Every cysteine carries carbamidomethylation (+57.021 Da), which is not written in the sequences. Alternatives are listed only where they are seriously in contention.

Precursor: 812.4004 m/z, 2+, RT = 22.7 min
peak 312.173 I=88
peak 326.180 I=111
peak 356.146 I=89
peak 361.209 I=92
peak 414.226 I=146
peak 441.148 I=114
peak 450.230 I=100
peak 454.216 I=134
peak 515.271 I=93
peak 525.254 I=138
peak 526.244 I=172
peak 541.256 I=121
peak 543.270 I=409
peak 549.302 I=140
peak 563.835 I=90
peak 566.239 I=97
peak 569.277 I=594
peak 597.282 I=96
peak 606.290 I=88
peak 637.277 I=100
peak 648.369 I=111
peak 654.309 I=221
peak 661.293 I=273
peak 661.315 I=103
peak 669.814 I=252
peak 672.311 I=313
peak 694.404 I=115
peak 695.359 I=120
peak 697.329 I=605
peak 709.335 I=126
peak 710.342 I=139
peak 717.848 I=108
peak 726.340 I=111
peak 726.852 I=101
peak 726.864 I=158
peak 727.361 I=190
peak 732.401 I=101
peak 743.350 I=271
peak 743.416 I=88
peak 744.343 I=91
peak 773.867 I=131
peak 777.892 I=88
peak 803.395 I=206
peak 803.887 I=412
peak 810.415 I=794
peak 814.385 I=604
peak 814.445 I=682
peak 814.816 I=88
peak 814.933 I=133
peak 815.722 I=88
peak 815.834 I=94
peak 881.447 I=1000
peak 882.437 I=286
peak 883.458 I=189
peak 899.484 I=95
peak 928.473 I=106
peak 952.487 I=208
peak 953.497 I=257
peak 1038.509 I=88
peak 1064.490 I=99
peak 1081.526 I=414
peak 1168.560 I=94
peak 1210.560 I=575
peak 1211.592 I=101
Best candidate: ATLQEEAAIQQEHR - very high
Calculated monoisotopic mass: 1622.8012 Da
Precursor error: -9.2 ppm
Explained intensity: 60%
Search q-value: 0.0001
Observed mass: 1622.786 Da
Peptide ends: one end was not made by the enzyme
Order taken from the database: A1-L3, Q11-E12, H13-R14
Interpreted peaks: 312.173 -> y2, 414.226 -> b4, 525.254 -> b5-H2O, 526.244 -> b5-NH3, 543.270 -> b5, 569.277 -> y4, 597.282 -> y10-NH3²⁺, 654.309 -> b6-H2O, 661.293 -> y11-NH3²⁺, 669.814 -> y11²⁺, 672.311 -> b6, 697.329 -> y5, 717.848 -> y12-NH3²⁺, 743.350 -> b7, 803.395 -> precursor-H2O²⁺, 803.887 -> precursor-NH3²⁺, 810.415 -> y6, 814.385 -> b8, 881.447 -> y7, 952.487 -> y8, 1038.509 -> b10-NH3, 1064.490 -> y9-NH3, 1081.526 -> y9, 1210.560 -> y10

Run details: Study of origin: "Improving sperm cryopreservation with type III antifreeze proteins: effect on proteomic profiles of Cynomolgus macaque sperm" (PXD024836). The sample: organism: Macaca fascicularis; material: sperm. Proteins were proteolysed with trypsin. Spectrometer: timsTOF Pro.